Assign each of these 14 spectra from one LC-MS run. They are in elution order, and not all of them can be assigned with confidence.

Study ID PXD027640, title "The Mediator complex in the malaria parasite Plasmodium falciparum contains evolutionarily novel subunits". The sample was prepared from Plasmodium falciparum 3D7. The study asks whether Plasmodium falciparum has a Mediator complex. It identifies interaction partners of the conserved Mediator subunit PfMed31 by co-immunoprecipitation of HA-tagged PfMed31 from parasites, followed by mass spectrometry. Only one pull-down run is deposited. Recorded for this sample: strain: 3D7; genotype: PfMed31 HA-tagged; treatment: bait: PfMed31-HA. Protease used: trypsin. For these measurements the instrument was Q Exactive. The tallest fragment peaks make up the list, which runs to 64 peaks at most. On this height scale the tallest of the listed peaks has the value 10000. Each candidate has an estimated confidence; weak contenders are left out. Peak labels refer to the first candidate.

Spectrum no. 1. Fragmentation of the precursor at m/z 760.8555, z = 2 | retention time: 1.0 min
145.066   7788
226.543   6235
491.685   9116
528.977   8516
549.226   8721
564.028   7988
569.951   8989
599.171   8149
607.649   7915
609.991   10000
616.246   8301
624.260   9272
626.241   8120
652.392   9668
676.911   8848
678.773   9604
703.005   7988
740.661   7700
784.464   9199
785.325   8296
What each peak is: no assignments
Sequence: no peptide assigned

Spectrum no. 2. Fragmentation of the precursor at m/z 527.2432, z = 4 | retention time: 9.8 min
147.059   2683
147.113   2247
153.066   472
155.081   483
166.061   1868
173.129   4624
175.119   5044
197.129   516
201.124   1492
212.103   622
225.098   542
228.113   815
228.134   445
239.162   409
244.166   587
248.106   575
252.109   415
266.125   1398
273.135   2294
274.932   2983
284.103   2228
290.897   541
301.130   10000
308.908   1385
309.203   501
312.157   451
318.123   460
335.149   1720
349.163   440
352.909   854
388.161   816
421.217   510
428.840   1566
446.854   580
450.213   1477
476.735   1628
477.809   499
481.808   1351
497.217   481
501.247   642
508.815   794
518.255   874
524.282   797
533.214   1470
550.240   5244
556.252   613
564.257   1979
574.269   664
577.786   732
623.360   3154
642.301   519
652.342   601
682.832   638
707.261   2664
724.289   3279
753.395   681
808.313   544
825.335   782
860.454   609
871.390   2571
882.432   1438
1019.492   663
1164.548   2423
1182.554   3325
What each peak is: no assignments
Sequence: unknown

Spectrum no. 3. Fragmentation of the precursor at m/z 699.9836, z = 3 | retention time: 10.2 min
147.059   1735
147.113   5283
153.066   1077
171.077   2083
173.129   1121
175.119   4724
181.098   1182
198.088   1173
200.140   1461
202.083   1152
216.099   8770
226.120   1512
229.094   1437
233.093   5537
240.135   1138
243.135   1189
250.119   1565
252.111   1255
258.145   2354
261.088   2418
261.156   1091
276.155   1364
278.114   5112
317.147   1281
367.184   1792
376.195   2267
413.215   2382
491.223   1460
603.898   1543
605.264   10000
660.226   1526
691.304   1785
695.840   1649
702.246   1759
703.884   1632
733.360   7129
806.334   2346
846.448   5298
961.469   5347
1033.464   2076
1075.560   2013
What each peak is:
y5: 605.264
internal NT: 216.099
y6: 733.360
y8: 961.469
y7: 846.448
b2: 278.114
y1: 175.119
b2-NH3: 261.088
y3: 376.195
y6++: 367.184
a2: 250.119
y4: 491.223
internal NN: 229.094
internal TNT: 317.147
internal NT-H2O: 198.088
internal SN: 202.083
Sequence: YNTNTDSNNIDIKNDNSR [0.90]
Mods: none

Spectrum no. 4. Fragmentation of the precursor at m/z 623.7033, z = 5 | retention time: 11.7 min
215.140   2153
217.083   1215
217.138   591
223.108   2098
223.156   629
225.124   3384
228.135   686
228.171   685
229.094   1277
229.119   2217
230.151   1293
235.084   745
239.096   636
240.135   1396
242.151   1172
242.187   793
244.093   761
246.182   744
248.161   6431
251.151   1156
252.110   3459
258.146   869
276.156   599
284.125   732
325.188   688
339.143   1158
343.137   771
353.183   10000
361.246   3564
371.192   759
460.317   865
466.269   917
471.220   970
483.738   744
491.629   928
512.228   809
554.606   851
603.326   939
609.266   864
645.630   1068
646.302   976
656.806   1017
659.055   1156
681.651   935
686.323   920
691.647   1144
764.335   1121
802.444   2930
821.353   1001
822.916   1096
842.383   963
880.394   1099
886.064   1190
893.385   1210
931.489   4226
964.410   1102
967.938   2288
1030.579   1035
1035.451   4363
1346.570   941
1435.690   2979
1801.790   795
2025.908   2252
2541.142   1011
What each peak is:
b3: 353.183
y2: 248.161
y8: 931.489
y3: 361.246
internal NH: 252.110
b2: 225.124
b12-H2O: 1435.690
y7: 802.444
internal LT: 215.140
y2-H2O: 230.151
internal NN: 229.094
internal LQ: 242.151
internal IH: 251.151
b21: 2541.142
internal LENN: 471.220
b5: 603.326
b4: 466.269
y4: 460.317
y14+++: 554.606
internal NNN: 343.137
internal EN: 244.093
a3: 325.188
internal IH-CO: 223.156
Sequence: [-17.0265]-QLQIHDNKNQNHHNDNHLENNNVLTK [0.90]
Mods: cyclisation to pyroglutamate on the N-terminus

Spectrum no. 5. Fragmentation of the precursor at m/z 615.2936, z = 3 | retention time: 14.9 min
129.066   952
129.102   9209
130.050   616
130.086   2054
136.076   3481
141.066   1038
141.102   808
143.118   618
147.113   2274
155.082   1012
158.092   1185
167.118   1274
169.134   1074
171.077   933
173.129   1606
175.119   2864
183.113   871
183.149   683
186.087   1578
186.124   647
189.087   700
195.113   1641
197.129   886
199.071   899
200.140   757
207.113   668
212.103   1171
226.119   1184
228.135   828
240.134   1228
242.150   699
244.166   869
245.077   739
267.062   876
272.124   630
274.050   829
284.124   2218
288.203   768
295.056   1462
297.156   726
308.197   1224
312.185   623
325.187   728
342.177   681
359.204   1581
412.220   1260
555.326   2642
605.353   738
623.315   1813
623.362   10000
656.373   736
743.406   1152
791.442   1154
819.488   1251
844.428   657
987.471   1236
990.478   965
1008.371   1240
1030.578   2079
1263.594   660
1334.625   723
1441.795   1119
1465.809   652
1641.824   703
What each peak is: no assignments
Sequence: none found

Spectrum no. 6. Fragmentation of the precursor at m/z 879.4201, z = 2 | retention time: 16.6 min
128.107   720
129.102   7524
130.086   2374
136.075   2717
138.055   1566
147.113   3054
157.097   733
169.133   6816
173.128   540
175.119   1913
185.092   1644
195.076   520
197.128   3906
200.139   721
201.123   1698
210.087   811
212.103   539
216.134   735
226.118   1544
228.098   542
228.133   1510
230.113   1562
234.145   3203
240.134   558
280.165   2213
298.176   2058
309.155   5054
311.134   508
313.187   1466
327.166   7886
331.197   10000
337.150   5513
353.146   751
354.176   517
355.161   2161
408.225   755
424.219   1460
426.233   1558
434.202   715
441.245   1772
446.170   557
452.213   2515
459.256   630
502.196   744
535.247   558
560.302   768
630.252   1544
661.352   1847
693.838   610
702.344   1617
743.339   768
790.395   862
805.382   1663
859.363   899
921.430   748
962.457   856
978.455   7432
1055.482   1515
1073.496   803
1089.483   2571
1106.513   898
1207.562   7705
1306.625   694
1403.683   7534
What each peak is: no assignments
Sequence: no confident match

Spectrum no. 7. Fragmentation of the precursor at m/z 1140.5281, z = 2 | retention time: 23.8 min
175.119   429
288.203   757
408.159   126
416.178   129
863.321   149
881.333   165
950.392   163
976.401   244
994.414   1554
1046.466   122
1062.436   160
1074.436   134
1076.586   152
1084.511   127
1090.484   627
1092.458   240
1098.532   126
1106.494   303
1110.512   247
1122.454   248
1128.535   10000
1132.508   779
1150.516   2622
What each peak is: no assignments
Sequence: not identified

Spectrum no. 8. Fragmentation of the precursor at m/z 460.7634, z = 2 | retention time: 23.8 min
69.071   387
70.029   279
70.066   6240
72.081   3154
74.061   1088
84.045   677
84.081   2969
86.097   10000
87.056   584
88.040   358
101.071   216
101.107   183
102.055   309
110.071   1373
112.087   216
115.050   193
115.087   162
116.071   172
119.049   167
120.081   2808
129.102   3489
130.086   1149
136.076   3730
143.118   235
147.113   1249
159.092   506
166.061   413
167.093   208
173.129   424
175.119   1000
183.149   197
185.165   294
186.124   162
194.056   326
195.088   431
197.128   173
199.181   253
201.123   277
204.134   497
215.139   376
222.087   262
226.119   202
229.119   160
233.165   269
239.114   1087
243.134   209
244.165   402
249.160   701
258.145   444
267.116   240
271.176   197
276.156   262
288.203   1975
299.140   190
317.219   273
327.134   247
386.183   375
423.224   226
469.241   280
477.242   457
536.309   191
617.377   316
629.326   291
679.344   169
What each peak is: no assignments
Sequence: not identified

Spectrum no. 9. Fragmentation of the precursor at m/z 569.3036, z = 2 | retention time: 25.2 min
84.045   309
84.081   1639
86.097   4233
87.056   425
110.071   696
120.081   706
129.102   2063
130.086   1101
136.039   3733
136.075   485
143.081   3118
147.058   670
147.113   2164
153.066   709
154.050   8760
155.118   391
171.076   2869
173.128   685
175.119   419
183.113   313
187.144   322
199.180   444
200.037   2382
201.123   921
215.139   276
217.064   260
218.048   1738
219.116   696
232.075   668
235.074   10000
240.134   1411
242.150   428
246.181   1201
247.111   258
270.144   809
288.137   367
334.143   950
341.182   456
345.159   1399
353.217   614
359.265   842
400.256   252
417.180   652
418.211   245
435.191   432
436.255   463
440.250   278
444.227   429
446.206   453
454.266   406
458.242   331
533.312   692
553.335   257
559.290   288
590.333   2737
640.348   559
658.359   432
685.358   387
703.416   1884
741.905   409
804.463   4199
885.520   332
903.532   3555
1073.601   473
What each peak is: no assignments
Sequence: no confident match

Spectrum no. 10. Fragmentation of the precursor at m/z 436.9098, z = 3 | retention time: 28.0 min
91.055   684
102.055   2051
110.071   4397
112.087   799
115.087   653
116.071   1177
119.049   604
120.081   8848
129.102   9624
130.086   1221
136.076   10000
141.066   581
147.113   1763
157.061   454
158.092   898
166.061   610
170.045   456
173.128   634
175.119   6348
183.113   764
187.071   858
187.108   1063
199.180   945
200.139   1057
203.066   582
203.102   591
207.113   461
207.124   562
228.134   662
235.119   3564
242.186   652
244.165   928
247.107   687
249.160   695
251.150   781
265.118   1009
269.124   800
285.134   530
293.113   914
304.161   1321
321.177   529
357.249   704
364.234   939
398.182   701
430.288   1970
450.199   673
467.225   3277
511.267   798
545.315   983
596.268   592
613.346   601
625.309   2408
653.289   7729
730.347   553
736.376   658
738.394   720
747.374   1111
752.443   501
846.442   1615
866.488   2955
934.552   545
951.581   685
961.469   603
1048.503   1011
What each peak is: no assignments
Sequence: no peptide assigned

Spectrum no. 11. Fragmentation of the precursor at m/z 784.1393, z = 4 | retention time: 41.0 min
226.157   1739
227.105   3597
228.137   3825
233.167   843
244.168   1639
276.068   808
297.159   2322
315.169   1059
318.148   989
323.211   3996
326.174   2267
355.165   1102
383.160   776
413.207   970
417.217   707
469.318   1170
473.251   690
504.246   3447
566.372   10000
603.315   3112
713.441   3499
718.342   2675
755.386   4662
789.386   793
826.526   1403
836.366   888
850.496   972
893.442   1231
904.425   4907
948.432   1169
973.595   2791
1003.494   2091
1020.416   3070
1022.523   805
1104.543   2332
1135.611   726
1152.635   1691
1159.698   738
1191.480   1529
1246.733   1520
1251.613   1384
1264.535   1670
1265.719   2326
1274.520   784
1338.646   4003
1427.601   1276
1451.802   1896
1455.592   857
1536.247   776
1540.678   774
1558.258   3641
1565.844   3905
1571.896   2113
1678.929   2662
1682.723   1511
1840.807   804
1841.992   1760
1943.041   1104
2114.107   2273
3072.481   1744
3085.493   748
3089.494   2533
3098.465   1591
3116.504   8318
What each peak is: no assignments
Sequence: unknown

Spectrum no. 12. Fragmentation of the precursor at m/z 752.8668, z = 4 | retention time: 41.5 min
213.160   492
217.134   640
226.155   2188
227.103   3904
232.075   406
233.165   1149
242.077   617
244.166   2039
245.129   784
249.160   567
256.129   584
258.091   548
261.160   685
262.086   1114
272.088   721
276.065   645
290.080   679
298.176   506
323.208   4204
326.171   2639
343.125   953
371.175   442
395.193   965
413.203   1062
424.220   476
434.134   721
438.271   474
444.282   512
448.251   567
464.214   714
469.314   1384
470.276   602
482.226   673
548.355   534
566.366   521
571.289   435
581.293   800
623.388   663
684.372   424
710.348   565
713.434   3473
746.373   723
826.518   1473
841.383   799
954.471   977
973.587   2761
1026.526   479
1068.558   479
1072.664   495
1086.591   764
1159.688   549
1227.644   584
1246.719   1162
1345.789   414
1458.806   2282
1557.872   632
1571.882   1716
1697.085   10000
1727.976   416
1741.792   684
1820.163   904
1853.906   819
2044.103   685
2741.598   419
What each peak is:
b16: 1741.792
y8: 1026.526
y3: 424.220
y4: 571.289
y5: 684.372
Sequence: MKNNAVVGNIGHFDDEIQVNELFNYK [0.60]

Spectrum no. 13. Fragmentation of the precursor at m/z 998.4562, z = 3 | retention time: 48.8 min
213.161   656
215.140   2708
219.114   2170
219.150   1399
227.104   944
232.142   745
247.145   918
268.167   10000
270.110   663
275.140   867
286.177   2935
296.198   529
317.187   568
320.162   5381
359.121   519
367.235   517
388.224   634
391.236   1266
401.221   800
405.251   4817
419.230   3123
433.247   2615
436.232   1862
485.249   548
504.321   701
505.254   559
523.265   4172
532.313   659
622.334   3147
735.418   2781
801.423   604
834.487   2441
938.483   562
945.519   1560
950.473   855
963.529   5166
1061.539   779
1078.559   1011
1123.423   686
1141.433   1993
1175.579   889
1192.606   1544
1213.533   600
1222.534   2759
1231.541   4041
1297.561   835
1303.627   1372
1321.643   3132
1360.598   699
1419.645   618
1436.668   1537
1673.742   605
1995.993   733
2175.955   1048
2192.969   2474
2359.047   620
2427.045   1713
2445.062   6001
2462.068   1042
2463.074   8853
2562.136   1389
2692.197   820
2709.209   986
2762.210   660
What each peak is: no assignments
Sequence: unassigned

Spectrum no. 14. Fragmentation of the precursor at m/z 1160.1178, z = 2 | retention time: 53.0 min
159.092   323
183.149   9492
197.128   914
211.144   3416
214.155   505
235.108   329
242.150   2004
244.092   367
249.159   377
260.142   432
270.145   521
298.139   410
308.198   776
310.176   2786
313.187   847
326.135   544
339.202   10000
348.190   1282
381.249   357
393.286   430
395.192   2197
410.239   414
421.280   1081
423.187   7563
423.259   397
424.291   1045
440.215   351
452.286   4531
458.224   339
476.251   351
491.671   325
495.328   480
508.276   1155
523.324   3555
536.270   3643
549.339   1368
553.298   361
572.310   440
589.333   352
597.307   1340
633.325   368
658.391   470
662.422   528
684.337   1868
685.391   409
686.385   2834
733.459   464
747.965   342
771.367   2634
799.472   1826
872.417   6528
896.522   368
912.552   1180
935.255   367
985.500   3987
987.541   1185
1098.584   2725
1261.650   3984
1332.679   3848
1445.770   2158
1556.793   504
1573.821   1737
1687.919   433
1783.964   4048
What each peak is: no assignments
Sequence: unknown